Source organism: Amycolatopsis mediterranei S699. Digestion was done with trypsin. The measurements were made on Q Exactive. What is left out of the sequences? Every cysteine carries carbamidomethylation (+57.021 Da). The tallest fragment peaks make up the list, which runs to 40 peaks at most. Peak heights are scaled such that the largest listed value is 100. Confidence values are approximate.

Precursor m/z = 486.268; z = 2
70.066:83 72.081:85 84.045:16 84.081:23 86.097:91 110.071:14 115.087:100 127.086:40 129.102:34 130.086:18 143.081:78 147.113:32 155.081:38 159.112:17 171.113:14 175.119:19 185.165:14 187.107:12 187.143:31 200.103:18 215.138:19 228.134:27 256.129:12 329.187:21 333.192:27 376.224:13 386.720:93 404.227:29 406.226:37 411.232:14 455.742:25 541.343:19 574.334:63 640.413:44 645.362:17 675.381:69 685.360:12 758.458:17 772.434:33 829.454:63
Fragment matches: 70.066 (Imm-P) | 84.081 (Imm-K-NH3) | 86.097 (Imm-L/I) | 115.087 (a2) | 127.086 (internal-GP-CO) | 129.102 (y1-H2O) | 130.086 (y1-NH3) | 143.081 (b2) | 147.113 (y1) | 155.081 (internal-GP) | 171.113 (internal-GL) | 200.103 (b3) | 256.129 (internal-GPT) | 329.187 (y6-H2O 2+) | 333.192 (y2) | 386.720 (y7 2+) | 404.227 (y3) | 406.226 (y8-H2O 2+) | 574.334 (y5) | 675.381 (y6) | 772.434 (y7) | 829.454 (y8)
Sequence: AAGPTGLAWK
Certainty: almost certain, 99%
Other contenders: none
PTMs: none
Elemental formula: C45H70N12O12
Protein: Cell division protein CrgA (crgA, A0A9R0U4I8)